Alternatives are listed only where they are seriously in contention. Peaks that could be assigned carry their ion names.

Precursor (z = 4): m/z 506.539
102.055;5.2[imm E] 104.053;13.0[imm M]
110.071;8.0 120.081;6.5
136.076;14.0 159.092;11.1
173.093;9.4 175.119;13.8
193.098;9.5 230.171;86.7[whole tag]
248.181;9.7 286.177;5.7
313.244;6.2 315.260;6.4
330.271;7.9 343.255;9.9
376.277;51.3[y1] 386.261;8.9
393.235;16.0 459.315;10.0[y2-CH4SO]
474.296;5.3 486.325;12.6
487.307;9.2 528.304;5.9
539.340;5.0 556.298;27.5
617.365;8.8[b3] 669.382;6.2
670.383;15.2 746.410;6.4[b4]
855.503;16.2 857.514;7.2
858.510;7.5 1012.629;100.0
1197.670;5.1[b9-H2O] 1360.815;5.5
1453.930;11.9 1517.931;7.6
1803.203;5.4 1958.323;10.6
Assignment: MQK(+229.16)EITALAPSTM(+15.99)K(+229.16)
Reliability: 0.50
Runners-up: nothing close

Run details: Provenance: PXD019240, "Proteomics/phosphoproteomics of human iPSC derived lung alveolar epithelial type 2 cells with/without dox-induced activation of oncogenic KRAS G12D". Sample from Homo sapiens. The proteins underwent trypsin digestion. The mass spectrometer was Q Exactive HF-X. The peak lists were processed by MaxQuant, which moves fragments of known charge to their 1+ m/z.